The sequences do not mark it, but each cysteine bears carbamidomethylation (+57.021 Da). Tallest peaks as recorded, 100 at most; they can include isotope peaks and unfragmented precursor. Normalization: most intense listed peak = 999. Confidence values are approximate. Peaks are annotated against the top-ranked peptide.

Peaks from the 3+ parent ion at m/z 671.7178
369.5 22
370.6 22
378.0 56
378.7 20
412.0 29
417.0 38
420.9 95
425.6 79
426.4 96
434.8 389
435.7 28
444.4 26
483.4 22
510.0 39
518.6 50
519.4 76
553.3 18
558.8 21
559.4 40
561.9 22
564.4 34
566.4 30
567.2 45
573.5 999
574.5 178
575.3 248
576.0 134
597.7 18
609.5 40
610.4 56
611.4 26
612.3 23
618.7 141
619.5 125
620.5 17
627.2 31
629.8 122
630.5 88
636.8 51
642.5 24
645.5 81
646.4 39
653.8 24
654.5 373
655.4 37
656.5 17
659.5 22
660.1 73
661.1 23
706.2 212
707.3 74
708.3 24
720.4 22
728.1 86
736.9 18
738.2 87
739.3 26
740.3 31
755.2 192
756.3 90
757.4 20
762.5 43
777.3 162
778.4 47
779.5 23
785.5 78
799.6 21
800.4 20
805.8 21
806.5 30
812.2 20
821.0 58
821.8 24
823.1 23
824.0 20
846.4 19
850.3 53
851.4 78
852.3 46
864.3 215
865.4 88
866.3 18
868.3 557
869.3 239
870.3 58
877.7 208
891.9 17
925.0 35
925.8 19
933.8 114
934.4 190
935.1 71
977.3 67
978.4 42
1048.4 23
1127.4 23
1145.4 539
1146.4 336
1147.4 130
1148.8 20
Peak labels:
ion	m/z
y6	706.2
y7 +A	777.3
y8 +S	864.3
y9 +L	977.3
y10 +A	1048.4
y11 +P	1145.4
y11^2	573.5
y12^2 +I	629.8
b6	627.2
b7 +Q	755.2
b8 +I	868.3
b8^2	434.8
b10^2 +PA	518.6
b11^2 +L	575.3
b12^2 +S	618.7
b13^2 +A	654.5
b14^2 +F	728.1
b17^2 +DAL	877.7
b7-NH3	738.2
b8-H2O	850.3
b18^2 or y18-H2O^2	933.8
y6+i	707.3
b7-NH3+i	739.3
b7+i	756.3
y7+i	778.4
y8+i	865.4
b8+i	869.3
y9+i	978.4
y11+i	1146.4
Ranking:
* QKADALQIPALSAFDALLK: firm, 99%
Modified residues: none; Elemental formula: C92H153N23O27; Error: +0.5 ppm; Bonds covered: 10 of 18; Observed mass: 2012.132 Da

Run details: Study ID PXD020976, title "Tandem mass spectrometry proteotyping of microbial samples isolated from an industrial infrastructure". The digestion used trypsin. Data acquired on LTQ Orbitrap. Fragment tolerance: 0.5 m/z.